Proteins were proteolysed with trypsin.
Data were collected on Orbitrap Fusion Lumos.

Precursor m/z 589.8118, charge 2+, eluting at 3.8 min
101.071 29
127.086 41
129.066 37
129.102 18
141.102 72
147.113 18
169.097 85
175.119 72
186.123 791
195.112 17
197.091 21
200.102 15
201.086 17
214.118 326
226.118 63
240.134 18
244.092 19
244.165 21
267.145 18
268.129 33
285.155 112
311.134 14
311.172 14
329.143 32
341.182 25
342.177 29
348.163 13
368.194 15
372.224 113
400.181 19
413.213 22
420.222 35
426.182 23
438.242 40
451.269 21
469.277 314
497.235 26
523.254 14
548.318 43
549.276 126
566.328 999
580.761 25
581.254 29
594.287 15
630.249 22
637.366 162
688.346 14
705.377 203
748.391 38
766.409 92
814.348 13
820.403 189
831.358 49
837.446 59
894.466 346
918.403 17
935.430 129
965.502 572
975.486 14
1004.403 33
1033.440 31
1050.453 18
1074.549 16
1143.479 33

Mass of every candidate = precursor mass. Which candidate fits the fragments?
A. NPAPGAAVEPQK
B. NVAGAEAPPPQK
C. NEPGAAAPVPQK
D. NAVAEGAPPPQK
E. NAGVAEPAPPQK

B, that is, NVAGAEAPPPQK. b and y ions with a match: 2 for A, 13 for B, 3 for C, 7 for D and 8 for E.

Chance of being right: 99%
Assignments: 566.328 y5; 186.123 a2; 965.502 y10; 894.466 y9; 214.118 b2; 469.277 y4; 637.366 y6; 372.224 y3; 285.155 b3; 766.409 y7; 169.097 int(AP); 141.102 int(AP-CO); 226.118 int(PQ); 837.446 y8; 748.391 y7-H2O; 129.066 int(AG); 420.222 int(PPPQ); 268.129 b3-NH3; 329.143 int(AGAE); 101.071 Q immonium; 342.177 b4; 413.213 b5; 451.269 y4-H2O; 197.091 b2-NH3; 129.102 y1-H2O; 147.113 y1; 267.145 b3-H2O; 201.086 int(AE); 195.112 int(PP); 200.102 int(AGA)